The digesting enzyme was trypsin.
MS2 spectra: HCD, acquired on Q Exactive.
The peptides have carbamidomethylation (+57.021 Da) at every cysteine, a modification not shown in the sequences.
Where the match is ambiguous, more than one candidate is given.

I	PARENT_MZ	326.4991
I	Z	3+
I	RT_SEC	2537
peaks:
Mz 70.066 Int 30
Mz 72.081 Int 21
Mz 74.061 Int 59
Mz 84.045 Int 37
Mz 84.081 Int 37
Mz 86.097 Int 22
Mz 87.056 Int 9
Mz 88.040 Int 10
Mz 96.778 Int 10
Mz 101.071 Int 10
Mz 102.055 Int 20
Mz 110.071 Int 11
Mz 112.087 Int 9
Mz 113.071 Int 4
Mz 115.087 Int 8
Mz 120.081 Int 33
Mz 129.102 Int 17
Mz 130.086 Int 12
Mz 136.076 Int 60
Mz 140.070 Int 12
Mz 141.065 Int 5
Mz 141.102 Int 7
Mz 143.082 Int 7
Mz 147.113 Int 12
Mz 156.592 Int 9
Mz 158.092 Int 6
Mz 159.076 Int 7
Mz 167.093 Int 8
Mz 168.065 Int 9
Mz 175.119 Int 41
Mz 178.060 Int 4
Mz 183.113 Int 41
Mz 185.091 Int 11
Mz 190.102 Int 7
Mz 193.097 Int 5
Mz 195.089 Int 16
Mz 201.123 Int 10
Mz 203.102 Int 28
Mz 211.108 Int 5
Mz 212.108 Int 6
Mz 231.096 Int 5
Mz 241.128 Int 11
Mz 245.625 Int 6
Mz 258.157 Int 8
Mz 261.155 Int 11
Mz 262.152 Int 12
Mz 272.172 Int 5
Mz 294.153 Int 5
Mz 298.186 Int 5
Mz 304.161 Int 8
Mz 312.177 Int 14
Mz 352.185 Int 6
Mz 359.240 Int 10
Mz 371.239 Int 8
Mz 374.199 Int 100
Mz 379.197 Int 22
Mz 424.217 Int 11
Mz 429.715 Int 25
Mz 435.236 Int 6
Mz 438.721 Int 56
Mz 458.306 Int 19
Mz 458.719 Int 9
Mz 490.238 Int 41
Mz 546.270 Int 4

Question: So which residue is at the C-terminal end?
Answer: Arginine, R.

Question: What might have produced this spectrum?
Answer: TETRPMSR (98%)

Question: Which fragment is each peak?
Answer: 70.066 imm. P, 74.061 a(1), 84.045 imm. E-H2O, 102.055 imm. E, 112.087 imm. R-NH3, 158.092 y(1)-NH3, 175.119 y(1), 203.102 a(2), 231.096 b(2), 245.625 y(4)^2, 262.152 y(2), 374.199 y(6)^2, 429.715 y(7)-H2O^2, 438.721 y(7)^2, 490.238 y(4)

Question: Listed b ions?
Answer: b2.

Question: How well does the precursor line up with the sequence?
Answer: Calculation gives m/z 326.4993, hence an error of -0.6 ppm.

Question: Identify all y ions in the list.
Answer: y1, y2, y4, y6 and y7.

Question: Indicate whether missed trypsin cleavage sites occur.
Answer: Missed cleavages: none.